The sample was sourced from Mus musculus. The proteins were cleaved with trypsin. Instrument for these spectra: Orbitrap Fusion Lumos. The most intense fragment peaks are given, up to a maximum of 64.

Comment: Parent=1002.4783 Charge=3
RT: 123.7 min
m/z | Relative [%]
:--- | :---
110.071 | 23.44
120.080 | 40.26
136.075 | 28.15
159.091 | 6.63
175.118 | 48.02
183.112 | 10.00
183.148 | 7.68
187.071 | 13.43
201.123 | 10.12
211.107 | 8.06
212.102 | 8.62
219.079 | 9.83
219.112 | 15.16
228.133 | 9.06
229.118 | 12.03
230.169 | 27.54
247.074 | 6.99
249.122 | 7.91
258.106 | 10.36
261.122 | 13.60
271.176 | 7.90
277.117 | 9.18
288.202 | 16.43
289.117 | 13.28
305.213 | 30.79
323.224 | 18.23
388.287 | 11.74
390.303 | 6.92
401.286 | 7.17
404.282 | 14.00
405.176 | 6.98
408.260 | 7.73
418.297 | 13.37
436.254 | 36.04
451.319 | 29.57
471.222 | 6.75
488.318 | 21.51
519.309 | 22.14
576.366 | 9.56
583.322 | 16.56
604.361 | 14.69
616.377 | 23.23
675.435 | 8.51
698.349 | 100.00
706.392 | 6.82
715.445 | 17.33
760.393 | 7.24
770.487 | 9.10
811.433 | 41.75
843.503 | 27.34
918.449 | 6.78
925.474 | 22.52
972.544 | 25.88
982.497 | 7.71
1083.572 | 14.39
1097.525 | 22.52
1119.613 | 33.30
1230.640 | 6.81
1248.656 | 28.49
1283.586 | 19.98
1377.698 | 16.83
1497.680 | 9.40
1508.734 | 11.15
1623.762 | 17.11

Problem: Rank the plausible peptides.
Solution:
1. [TMTpro]-MFDLNGDGEVDMEEFEQVQSIIR (0.99)

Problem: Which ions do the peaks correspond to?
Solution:
m/z 175.12: y1
m/z 288.20: y2
m/z 401.29: y3
m/z 488.32: y4
m/z 616.38: y5
m/z 715.45: y6
m/z 843.50: y7
m/z 972.54: y8
m/z 1119.61: y9
m/z 1248.66: y10
m/z 1377.70: y11
m/z 1508.73: y12
m/z 1623.76: y13
m/z 436.25: b1
m/z 583.32: b2
m/z 698.35: b3
m/z 811.43: b4
m/z 925.47: b5
m/z 982.50: b6
m/z 1097.53: b7
m/z 1283.59: b9
m/z 1497.68: b11
m/z 271.18: y2-NH3
m/z 1230.64: y10-H2O
m/z 408.26: a1
m/z 183.11: internal SI-H2O
m/z 187.07: internal GE
m/z 201.12: internal SI
m/z 219.08: internal DM-CO
m/z 228.13: internal LN
m/z 229.12: internal DL
m/z 247.07: internal DM
m/z 249.12: internal EF-CO
m/z 258.11: internal EQ
m/z 277.12: internal EF
m/z 405.18: internal FEQ
m/z 120.08: imm. F
m/z 305.21: cleaved tag

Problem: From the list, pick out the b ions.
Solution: b1, b2, b3, b4, b5, b6, b7, b9 and b11.

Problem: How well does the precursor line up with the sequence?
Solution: Taking 1002.4779 as the calculated m/z, the error equals +0.4 ppm.

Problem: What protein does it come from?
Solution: Calcium uptake protein 1, mitochondrial (Micu1, Q8VCX5), residues 231 to 253.

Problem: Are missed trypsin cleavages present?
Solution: Zero missed sites.